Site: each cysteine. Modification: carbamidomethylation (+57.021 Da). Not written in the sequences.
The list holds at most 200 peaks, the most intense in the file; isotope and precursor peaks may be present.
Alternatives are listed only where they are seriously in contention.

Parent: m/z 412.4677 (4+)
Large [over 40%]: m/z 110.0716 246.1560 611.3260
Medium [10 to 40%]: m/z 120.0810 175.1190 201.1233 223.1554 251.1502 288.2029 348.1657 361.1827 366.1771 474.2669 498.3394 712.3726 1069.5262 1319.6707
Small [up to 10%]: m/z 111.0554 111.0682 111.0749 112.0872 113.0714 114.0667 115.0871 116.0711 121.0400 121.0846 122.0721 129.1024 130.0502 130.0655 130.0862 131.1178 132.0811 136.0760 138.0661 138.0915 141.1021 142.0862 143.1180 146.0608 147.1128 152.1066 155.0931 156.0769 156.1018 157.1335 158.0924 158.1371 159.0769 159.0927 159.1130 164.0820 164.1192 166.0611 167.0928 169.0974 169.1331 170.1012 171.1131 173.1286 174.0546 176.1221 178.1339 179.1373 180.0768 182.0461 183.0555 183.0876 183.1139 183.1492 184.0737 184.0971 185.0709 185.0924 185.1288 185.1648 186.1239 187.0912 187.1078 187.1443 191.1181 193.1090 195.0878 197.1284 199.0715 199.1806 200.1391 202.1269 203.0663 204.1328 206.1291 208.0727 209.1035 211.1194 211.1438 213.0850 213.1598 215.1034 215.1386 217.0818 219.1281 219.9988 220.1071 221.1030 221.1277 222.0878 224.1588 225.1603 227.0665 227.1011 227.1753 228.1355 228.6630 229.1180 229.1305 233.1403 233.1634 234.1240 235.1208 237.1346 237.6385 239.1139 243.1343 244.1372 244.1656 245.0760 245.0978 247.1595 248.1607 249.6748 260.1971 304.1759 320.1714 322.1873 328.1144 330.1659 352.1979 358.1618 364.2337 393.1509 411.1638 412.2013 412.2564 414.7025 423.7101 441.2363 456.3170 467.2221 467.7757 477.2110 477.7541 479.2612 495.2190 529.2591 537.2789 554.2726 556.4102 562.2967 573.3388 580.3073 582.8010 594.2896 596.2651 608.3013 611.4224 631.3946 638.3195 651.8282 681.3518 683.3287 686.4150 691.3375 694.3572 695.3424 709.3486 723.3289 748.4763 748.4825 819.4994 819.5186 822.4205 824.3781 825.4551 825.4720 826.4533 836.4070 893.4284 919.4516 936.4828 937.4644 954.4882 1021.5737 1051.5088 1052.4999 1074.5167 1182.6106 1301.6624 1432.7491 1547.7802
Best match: VDLHIN(deam)ELTHLDAR
Reliability: 98%
Formula: C71H115N21O24; Calculated mass: 1645.8424 Da; Cleavages seen: 13 of 13; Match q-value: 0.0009
Peak labels: 110.0716 = immonium H, 111.0749 = immonium H M+1, 112.0872 = immonium R-NH3, 158.0924 = y(1)-NH3, 175.1190 = y(1), 176.1221 = y(1) M+1, 187.1078 = a(2), 187.1443 = internal LT-CO, 197.1284 = internal LT-H2O, 201.1233 = internal DL-CO, 202.1269 = internal DL-CO M+1, 211.1194 = internal TH-CO, 215.1034 = b(2), 215.1386 = internal LT, 217.0818 = internal N(deam)E-CO, 221.1030 = internal TH-H2O, 223.1554 = internal LH-CO, 224.1588 = internal LH-CO M+1, 225.1603 = internal LH-CO M+2, 227.0665 = internal N(deam)E-H2O, 229.1180 = internal DL, 229.1305 = y(2)-NH3, 239.1139 = internal TH, 243.1343 = internal EL, 244.1372 = internal EL M+1, 245.0760 = internal N(deam)E, 246.1560 = y(2), 247.1595 = y(2) M+1, 248.1607 = y(2) M+2, 251.1502 = internal LH, 352.1979 = internal LTH, 358.1618 = internal IN(deam)E, 361.1827 = y(3), 364.2337 = internal LHI, 366.1771 = internal DLH, 467.2221 = internal THLD, 474.2669 = y(4), 477.7541 = y(8)^2, 479.2612 = internal DLHI, 495.2190 = internal HIN(deam)E, 582.8010 = y(10)-H2O^2, 611.3260 = y(5), 651.8282 = y(11)-NH3^2, 694.3572 = y(6)-H2O, 695.3424 = y(6)-NH3, 712.3726 = y(6), 825.4551 = y(7), 826.4533 = y(7) M+1, 936.4828 = y(8)-H2O, 937.4644 = y(8)-NH3, 1051.5088 = y(9)-H2O, 1069.5262 = y(9), 1182.6106 = y(10), 1301.6624 = y(11)-H2O, 1319.6707 = y(11), 1432.7491 = y(12), 1547.7802 = y(13)

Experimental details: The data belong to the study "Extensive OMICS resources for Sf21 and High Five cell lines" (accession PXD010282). Species listed for the study: Spodoptera frugiperda and Trichoplusia ni. Sample conditions: strain: Sf21; material: cells; extract: tryptic peptides, high pH reversed-phase prefractionated; method: MaxQuant Andromeda peak list, HCD FTMS. Enzymatic digestion was performed using trypsin. Fragments with a clear isotope pattern were recalculated as singly charged ions.